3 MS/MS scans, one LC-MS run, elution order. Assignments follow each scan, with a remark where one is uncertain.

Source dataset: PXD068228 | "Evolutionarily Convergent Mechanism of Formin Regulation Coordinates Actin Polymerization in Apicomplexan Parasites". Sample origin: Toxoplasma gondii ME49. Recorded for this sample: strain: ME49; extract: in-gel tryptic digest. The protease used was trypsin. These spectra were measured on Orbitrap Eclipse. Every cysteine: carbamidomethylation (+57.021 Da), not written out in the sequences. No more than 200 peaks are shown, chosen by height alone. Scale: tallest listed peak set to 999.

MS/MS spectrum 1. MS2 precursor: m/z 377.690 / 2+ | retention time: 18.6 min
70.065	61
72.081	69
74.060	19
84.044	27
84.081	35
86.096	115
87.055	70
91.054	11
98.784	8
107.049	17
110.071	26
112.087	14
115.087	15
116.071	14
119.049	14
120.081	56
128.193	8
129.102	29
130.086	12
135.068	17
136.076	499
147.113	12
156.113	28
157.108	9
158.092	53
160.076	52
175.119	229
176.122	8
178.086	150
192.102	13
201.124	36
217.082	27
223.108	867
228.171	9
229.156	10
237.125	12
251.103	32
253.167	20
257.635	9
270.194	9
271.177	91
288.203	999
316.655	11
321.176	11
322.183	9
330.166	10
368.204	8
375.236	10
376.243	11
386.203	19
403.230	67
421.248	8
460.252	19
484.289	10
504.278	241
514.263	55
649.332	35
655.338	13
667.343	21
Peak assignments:
m/z 147.11: y1+
m/z 504.28: y5+
m/z 667.34: y6+
m/z 251.10: b2+
m/z 129.10: y1-H2O+
m/z 130.09: y1-NH3+
m/z 649.33: y6-H2O+
m/z 223.11: a2+
m/z 84.04: imm Q-NH3
m/z 84.08: imm K-NH3
m/z 136.08: imm Y
Likeliest peptide: SYASAQK (80%)

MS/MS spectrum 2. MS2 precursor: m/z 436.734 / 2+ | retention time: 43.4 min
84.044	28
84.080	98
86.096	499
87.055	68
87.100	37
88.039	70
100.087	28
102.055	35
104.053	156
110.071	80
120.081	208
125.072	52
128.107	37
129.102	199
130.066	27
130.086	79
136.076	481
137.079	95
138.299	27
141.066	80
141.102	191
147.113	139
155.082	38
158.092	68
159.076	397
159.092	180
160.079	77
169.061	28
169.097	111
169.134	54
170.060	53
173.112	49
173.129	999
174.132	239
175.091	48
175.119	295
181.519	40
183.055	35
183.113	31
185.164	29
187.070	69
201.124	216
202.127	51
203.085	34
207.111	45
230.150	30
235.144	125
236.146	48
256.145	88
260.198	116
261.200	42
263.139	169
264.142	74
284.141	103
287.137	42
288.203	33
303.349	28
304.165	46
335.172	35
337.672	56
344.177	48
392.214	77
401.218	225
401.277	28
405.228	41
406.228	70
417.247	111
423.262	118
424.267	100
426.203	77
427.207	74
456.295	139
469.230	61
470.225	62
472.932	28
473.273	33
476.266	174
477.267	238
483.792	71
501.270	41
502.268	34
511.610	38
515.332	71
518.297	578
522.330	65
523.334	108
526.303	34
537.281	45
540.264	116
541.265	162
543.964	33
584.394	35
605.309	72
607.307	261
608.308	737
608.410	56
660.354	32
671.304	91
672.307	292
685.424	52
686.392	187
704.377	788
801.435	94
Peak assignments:
m/z 175.12: y1+
m/z 304.17: y2+
m/z 417.25: y3+
m/z 518.30: y4+
m/z 704.38: y5+
m/z 801.44: y6+
m/z 401.22: y6++
m/z 169.10: b2+
m/z 158.09: y1-NH3+
m/z 287.14: y2-NH3+
m/z 501.27: y4-NH3+
m/z 344.18: y5-NH3++
m/z 392.21: y6-H2O++
m/z 141.10: a2+
m/z 84.04: imm E-H2O
m/z 86.10: imm L/I
m/z 102.06: imm E
m/z 159.09: imm W
m/z 87.10: imm L/I iso1
Likeliest peptide: APWTLER (99%)
Share of listed intensity explained: 27%; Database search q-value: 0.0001; Protein: Glycosyltransferase family protein (TGME49_266320, S8EZ51)

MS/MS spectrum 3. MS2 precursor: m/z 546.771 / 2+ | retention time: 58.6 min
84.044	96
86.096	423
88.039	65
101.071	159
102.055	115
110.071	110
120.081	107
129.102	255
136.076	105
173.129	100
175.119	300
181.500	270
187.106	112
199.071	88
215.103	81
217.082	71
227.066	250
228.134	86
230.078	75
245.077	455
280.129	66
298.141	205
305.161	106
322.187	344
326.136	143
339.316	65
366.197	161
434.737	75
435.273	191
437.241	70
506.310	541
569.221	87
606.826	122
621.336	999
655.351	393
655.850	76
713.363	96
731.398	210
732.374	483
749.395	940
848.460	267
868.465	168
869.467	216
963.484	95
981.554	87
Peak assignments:
m/z 175.12: y1+
m/z 322.19: y2+
m/z 435.27: y3+
m/z 506.31: y4+
m/z 621.34: y5+
m/z 749.40: y6+
m/z 848.46: y7+
m/z 963.48: y8+
m/z 245.08: b2+
m/z 305.16: y2-NH3+
m/z 732.37: y6-NH3+
m/z 366.20: y6-H2O++
m/z 227.07: b2-H2O+
m/z 326.14: b3-H2O+
m/z 569.22: b5-H2O+
m/z 102.06: a1+
m/z 217.08: a2+
m/z 187.11: int. DV-CO
m/z 215.10: int. DV
m/z 228.13: int. VQ
m/z 84.04: imm E-H2O
m/z 86.10: imm L/I
m/z 88.04: imm D
m/z 101.07: imm Q
m/z 120.08: imm F
Likeliest peptide: EDVQDAIFR (99%)
Share of listed intensity explained: 70%; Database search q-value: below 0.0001; Protein: Aquarius, putative (TGME49_314410, S8G2P7)